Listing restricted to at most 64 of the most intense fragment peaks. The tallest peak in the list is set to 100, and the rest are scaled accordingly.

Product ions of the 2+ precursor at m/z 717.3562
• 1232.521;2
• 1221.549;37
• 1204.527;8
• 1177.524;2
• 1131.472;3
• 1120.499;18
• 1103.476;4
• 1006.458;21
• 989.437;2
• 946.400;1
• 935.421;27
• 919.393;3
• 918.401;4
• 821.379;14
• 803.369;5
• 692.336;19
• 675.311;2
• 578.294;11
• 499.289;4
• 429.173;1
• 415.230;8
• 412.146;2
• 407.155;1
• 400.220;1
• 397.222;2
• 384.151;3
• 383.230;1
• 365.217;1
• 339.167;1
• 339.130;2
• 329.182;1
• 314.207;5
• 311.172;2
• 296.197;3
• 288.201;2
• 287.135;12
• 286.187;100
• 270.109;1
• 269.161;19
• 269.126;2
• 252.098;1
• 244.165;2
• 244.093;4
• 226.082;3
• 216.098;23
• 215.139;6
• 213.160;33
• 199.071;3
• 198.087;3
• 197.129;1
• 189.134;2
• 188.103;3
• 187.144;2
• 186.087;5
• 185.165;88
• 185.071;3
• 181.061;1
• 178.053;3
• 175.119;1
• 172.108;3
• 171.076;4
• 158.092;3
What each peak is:
* 189.134 = y1
* 286.187 = y2
* 415.230 = y3
* 578.294 = y4
* 692.336 = y5
* 821.379 = y6
* 935.421 = y7
* 1006.458 = y8
* 1120.499 = y9
* 1221.549 = y10
* 213.160 = b2
* 314.207 = b3
* 499.289 = b5
* 172.108 = y1-NH3
* 269.161 = y2-NH3
* 397.222 = y3-H2O
* 675.311 = y5-NH3
* 803.369 = y6-H2O
* 918.401 = y7-NH3
* 989.437 = y8-NH3
* 1103.476 = y9-NH3
* 1204.527 = y10-NH3
* 296.197 = b3-H2O
* 185.165 = a2
* 158.092 = int NA-CO
* 186.087 = int NA
* 187.144 = int IT-CO
* 188.103 = int TN-CO
* 197.129 = int IT-H2O
* 198.087 = int TN-H2O
* 215.139 = int IT
* 216.098 = int TN
* 226.082 = int NE-H2O
* 244.093 = int NE
* 269.126 = int TNA-H2O
* 287.135 = int TNA
* 311.172 = int ITN-H2O
* 329.182 = int ITN
* 400.220 = int ITNA
* 407.155 = int ENY
* 429.173 = int NANE
Putative IDs:
  VITNANENYEPR(me) [90%]
PTMs: methylation on R12
Molecular formula: C61H96N18O22
Calculated mass: 1432.6947 Da
Precursor mass error: +2.2 ppm
Bonds covered: 10 of 11
Precursor neutral mass: 1432.698 Da
Order not fixed by the main ion series: V1-I2

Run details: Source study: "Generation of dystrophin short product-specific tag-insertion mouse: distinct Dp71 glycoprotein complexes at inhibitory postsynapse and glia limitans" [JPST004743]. The sample is from Mus musculus. Proteins were subjected to digestion with trypsin. Acquisition details: instrument Q Exactive, fragmentation HCD.